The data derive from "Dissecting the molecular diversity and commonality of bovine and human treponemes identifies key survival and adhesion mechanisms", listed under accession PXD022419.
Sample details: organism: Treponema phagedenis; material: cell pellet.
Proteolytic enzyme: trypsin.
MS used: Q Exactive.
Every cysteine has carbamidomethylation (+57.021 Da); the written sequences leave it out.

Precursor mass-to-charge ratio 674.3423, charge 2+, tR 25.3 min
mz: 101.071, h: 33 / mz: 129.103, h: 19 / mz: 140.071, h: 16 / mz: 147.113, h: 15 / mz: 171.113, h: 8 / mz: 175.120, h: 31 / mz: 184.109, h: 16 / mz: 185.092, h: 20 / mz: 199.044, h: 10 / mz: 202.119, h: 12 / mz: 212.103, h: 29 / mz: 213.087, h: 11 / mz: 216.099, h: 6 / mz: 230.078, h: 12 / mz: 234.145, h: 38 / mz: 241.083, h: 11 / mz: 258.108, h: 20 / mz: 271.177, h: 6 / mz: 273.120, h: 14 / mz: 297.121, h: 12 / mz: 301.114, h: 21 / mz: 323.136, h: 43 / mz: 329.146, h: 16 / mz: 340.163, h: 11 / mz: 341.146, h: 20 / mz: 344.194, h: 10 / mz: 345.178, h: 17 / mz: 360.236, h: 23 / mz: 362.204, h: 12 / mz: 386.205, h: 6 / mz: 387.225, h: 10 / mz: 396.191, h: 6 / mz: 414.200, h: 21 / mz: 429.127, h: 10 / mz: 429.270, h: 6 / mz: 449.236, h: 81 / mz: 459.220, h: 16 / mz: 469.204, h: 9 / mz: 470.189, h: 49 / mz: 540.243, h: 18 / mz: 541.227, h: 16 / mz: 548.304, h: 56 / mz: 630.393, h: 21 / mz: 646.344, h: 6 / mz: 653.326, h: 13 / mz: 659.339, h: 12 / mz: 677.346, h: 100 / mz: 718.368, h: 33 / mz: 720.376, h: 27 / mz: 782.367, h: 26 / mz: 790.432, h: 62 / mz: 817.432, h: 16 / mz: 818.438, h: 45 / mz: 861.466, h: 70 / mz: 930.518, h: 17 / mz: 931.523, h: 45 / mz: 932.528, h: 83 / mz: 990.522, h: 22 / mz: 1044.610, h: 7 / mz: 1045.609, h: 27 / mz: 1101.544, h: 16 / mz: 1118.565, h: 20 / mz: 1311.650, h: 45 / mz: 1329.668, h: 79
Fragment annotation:
* 147.113 = y1 +K
* 234.145 = y2 +S
* 362.204 = y3 +Q
* 449.236 = y4 +S
* 548.304 = y5 +V
* 677.346 = y6 +E
* 790.432 = y7 +I
* 861.466 = y8 +A
* 1118.565 = y10 +QE
* 129.103 = y1-H2O
* 344.194 = y3-H2O
* 345.178 = y3-NH3
* 659.339 = y6-H2O
* 1101.544 = y10-NH3
* 212.103 = b2-H2O
* 213.087 = b2-NH3
* 340.163 = b3-H2O
* 341.146 = b3-NH3
* 469.204 = b4-H2O
* 470.189 = b4-NH3
* 540.243 = b5-H2O
* 541.227 = b5-NH3
* 653.326 = b6-H2O
* 782.367 = b7-H2O
* 101.071 = a1
* 202.119 = a2
* 216.099 = internal SQ
* 258.108 = internal QE
* 329.146 = internal QEA
Putative IDs:
1. QTQEAIEVSQSK: 99%
Mass error: +1.7 ppm
Explained intensity: 51%
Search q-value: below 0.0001
Protein: TRAP transporter solute receptor, DctP family (FUT82_00205, A0A0B7H2K0)
Stretches of unproven order: Q1-T2, Q3-E4